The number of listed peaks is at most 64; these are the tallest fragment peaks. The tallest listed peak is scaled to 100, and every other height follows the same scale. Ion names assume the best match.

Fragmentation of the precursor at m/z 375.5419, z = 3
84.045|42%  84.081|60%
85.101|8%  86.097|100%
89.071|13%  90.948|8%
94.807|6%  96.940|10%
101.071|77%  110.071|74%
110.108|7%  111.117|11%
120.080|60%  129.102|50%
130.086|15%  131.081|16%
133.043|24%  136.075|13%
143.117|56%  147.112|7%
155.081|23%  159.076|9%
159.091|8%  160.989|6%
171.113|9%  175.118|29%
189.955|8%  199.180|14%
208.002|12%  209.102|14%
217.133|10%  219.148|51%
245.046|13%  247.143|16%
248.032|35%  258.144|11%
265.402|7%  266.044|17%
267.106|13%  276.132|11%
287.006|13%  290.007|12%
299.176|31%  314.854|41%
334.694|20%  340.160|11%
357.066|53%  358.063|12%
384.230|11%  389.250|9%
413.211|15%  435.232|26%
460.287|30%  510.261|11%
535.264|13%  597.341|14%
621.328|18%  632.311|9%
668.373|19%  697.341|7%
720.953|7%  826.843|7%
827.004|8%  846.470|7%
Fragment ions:
mz,ion
175.118,y1
389.250,y3
460.287,y4
597.341,y5
299.176,y5 2+
668.373,y6
334.694,y6 2+
384.230,y7 2+
340.160,b4-H2O
510.261,b6-H2O
101.071,a1
258.144,internal SAV
84.045,Imm-Q-NH3
86.097,Imm-L/I
110.071,Imm-H
Best candidate: QASAVAHATLR
Reliability: 0.99
Other possibilities: nothing close
Modifications: none; Chemical formula: C47H81N17O15; Error: -5.3 ppm; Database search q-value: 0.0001; Source protein: Tryptophan--tRNA ligase (trpS, A0A0K2GHJ2); Precursor neutral mass: 1123.604 Da; Stretches of unproven order: Q1-A4, T9-L10

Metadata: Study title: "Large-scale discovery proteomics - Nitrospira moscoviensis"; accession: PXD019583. Material from Nitrospira moscoviensis was analysed. The sample: run type: fraction series; strain: M-1; genome: NZ_CP011801.1; material: cells; medium: NOB mineral salts medium with nitrite; setting: membrane bioreactor, steady state; extract: soluble protein fraction, high pH reversed-phase fractionated; fraction: high pH fraction 4. Digestion was done with trypsin. Measurements were performed with Q Exactive as the instrument.